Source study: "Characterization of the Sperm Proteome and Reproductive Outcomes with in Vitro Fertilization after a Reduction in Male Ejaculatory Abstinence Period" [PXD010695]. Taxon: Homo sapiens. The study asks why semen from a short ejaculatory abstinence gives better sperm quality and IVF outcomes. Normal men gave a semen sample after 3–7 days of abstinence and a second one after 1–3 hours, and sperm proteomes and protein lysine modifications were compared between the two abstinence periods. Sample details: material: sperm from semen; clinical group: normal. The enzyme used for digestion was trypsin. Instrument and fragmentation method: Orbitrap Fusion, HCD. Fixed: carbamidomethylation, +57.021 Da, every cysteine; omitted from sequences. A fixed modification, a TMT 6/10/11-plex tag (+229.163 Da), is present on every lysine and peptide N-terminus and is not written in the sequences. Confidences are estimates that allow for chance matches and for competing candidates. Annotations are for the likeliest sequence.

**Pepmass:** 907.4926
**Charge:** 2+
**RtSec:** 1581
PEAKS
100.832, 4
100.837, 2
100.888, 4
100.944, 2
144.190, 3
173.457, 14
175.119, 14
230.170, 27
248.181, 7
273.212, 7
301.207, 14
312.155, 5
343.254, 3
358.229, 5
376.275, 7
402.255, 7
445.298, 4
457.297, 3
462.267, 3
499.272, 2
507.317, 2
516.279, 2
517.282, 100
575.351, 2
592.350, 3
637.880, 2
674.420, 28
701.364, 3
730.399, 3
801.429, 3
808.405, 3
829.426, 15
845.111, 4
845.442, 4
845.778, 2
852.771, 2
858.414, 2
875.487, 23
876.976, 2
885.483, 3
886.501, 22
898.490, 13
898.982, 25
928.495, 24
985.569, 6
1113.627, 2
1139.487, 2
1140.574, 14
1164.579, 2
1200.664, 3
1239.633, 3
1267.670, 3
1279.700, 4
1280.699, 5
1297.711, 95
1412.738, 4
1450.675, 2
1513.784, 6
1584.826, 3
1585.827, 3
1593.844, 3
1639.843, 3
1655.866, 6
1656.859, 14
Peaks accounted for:
175.119: y1 +R
462.267: y4 +SSI
575.351: y5 +I
674.420: y6 +V
886.501: y8 +PD
985.569: y9 +V
1113.627: y10 +Q
1200.664: y11 +S
1297.711: y12 +P
1412.738: y13 +D
1513.784: y14 +T
301.207: b1 +A
402.255: b2 +T
517.282: b3 +D
701.364: b5 +PS
829.426: b6 +Q
928.495: b7 +V
1140.574: b9 +PD
1239.633: b10 +V
1279.700: y12-H2O
499.272: b3-H2O
273.212: a1
801.429: a6
898.490: precursor-H2O++
898.982: precursor-NH3++
312.155: int(VPD)
230.170: whole tag
1280.699: y12-H2O 13C
Best match: ATDPSQVPDVISSIR
Chance of being right: 0.99
Alternative assignments: none
Formula: C75[13C]4H133N20[15N]O27
Precursor mass error: -4.3 ppm
Intensity explained: 74%
Bond coverage: 11 of 14
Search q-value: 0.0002
Species: Homo sapiens
Precursor neutral mass: 1812.971 Da